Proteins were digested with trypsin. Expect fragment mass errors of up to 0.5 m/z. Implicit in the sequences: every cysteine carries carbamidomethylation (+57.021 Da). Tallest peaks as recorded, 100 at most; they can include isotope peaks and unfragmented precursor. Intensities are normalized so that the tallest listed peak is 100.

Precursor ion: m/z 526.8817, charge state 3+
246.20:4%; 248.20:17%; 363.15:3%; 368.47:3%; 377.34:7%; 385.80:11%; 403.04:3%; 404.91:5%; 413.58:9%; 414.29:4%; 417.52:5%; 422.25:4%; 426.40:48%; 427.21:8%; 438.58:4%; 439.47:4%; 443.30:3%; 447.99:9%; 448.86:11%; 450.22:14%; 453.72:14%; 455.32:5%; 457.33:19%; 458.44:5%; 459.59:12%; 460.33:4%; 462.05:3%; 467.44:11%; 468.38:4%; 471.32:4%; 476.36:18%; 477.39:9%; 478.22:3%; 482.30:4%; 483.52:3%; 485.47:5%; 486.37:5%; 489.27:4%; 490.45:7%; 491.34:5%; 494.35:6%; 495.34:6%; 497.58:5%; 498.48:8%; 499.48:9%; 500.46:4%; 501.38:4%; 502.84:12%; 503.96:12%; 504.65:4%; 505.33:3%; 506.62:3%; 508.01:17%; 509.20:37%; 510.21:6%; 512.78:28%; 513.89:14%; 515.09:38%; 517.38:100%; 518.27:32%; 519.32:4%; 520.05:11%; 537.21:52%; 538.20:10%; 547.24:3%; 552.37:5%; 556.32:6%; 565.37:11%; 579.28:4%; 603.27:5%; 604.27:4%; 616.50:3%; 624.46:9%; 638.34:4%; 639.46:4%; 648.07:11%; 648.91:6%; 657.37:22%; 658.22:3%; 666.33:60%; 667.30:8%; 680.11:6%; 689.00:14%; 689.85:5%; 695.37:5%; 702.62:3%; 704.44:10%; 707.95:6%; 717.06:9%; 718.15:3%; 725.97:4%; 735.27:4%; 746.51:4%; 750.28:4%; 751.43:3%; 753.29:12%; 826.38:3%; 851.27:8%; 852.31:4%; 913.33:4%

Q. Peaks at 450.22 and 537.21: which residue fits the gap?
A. The residue mass of serine (S) is 87.03, which matches the gap of 86.99.

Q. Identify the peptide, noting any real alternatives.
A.
1. GNLHTDDCESSDTK, 99%

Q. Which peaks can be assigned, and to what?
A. 248.20 y2; 363.15 y3; 413.58 y7²⁺; 422.25 b4; 450.22 y4; 457.33 b8²⁺; 512.78 b9-H2O²⁺; 537.21 y5; 538.20 y5 iso1; 565.37 b10²⁺; 638.34 b6; 648.07 y11²⁺; 657.37 b12-H2O²⁺; 666.33 y6; 667.30 y6 iso1; 704.44 y12²⁺; 717.06 b13²⁺; 753.29 b7; 826.38 y7; 913.33 b8

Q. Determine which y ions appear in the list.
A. y2, y3, y4, y5, y6, y7, y11 and y12.

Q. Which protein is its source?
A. Plasminogen (CGI_10002385, K1Q0M9), residues 747 to 760; it is shared, with other genes numbering 1.

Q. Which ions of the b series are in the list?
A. b4, b6, b7, b8, b10 and b13.